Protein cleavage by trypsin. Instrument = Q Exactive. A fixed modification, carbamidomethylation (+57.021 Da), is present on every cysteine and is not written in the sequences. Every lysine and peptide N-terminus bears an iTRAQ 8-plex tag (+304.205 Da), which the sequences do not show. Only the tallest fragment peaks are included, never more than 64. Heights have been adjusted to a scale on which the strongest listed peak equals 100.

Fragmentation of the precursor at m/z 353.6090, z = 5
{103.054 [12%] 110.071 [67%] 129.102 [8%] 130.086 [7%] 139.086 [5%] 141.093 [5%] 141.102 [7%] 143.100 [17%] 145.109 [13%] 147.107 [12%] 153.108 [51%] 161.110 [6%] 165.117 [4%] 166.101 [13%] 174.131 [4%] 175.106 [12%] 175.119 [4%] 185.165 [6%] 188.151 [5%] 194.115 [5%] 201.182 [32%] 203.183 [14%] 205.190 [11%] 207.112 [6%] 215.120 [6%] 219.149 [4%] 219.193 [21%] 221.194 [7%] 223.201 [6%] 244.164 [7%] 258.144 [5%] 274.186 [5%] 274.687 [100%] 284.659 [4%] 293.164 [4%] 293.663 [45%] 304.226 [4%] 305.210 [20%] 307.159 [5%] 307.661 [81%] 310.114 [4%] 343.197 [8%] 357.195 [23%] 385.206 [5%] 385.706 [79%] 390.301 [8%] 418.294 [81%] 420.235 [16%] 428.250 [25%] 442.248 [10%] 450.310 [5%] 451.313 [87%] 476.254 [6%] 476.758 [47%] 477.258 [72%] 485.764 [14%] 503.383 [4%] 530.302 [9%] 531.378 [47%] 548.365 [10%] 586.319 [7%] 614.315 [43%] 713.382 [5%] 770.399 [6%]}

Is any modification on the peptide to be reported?
Yes. Modification(s): deamidation on N1.

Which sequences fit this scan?
N[Deamidated]GHVGISFVPK
Probability: 0.99

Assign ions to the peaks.
274.69 y2^2+
451.31 y1
307.66 b3^2+
385.71 b5^2+
477.26 b2
110.07 Imm-H
476.76 b7-18^2+
614.32 b3
357.20 b4^2+
305.21 whole tag
420.24 b1
485.76 b7^2+
548.37 y2
442.25 b6^2+
586.32 a3
770.40 b5
258.14 GIS internal
713.38 b4